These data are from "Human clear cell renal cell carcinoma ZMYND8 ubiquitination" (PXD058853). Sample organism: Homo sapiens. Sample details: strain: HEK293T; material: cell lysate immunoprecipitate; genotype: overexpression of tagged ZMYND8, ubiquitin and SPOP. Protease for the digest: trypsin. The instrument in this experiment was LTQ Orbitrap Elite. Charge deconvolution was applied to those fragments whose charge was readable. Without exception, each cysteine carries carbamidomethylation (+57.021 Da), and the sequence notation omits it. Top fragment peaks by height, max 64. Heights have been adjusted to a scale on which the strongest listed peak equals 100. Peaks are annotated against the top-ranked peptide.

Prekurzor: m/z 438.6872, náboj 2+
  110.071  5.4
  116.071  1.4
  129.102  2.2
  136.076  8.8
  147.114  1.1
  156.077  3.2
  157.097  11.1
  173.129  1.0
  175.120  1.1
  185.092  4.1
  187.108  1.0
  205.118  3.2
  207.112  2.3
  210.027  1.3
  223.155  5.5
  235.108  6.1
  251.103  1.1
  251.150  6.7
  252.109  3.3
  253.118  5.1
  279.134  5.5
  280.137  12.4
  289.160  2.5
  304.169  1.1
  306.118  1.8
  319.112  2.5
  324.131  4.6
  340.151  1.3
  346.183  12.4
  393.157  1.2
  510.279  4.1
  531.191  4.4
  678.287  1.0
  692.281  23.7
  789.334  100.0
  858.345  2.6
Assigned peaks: imm. H (110.071); y1 (175.120); b3 (252.109); y3 (289.160); y4 (346.183); b5 (531.191)
Sequence: GGHEQGGGR, carrying a sodium ion in place of a proton (+21.982 Da) at an undetermined site, 0.40
Observed mass: 875.360 Da